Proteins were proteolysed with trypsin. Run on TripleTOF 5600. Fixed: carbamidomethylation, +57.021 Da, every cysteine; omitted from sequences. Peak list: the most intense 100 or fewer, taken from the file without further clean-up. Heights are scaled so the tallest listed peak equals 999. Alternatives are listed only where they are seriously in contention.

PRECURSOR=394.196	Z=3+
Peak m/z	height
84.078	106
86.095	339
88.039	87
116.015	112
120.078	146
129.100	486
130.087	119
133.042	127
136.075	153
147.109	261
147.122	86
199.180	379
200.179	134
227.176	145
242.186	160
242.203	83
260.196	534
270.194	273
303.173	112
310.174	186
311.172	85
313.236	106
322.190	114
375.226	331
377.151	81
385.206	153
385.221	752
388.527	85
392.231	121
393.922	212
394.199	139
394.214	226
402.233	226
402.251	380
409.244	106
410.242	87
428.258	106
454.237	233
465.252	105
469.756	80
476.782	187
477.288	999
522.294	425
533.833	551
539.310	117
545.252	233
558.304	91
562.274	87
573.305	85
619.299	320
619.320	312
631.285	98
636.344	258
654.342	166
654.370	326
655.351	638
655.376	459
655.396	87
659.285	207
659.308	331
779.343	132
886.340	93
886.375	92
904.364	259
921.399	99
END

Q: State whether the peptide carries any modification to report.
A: No modification to report.

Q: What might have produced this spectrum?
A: RLDCNFDIK
ID confidence: 99%

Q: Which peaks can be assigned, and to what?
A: 385.221 is b3, 260.196 is y2, 522.294 is y4, 86.095 is immonium L/I, 375.226 is y3, 619.299 is y5-17, 270.194 is b2, 904.364 is b7-17, 636.344 is y5, 545.252 is b4, 659.285 is b5, 242.186 is y2-18, 120.078 is immonium F, 394.199 is precursor^3+, 779.343 is y6-17, 130.087 is y1-17, 921.399 is b7, 88.039 is immonium D, 388.527 is precursor-17^3+, 242.203 is a2

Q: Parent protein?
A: E3 ubiquitin-protein ligase RNF13 (RNF13, O43567), residues 99 to 107.

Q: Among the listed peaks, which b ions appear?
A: b2, b3, b4, b5 and b7.

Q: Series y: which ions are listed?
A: y2, y3, y4 and y5.

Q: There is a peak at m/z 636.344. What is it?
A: It is y5 at m/z 636.344: the last 5 residues (NFDIK), charge 1+.